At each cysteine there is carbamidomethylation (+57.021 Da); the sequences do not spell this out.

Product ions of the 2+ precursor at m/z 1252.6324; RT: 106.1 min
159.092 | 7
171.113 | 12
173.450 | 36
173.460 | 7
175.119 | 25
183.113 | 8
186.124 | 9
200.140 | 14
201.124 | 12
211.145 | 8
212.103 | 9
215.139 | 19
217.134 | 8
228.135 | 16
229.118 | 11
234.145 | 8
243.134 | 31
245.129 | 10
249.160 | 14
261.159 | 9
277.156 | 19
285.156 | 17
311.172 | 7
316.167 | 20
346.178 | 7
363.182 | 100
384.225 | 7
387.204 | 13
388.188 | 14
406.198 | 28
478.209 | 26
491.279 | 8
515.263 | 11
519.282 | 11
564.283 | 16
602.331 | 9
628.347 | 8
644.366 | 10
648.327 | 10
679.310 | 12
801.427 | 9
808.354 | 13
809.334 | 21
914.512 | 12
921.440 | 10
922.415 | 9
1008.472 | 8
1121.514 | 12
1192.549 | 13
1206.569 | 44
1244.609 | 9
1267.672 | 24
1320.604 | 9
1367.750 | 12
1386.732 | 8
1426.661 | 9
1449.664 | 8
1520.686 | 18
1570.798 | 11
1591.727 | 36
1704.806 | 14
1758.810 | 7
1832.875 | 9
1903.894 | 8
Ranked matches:
1) KGTPFAAQIAAEQAAQIAMENGMR - 0.90
Error: +7.6 ppm; Intensity explained: 24%; Protein: Small ribosomal subunit protein uS11 (rpsK, Q8RE42); Residues: 57-80; Taxon: Fusobacterium nucleatum; Order not fixed by the main ion series: K1-G2, T3-P4, F5-A6, A7-Q8, A10-N21, G22-M23
Fragment assignments:
ion	m/z
y1	175.119
y3	363.182
b2	186.124
b4	384.225
b6	602.331
b8	801.427
b9	914.512
int PFA	316.167
int TPF	346.178
int PFAA	387.204
int PFAAQ	515.263
int PFAAQI	628.347

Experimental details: Organism of origin: Fusobacterium nucleatum subsp. nucleatum ATCC 23726. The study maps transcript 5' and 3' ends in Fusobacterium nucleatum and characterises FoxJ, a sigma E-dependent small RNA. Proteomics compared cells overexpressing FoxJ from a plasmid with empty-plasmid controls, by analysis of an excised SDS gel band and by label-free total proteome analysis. The sample: strain: ATCC 23726; material: cells; genome: NZ_CP028109.1. The enzyme used for digestion was trypsin. Setup: Orbitrap Fusion, HCD.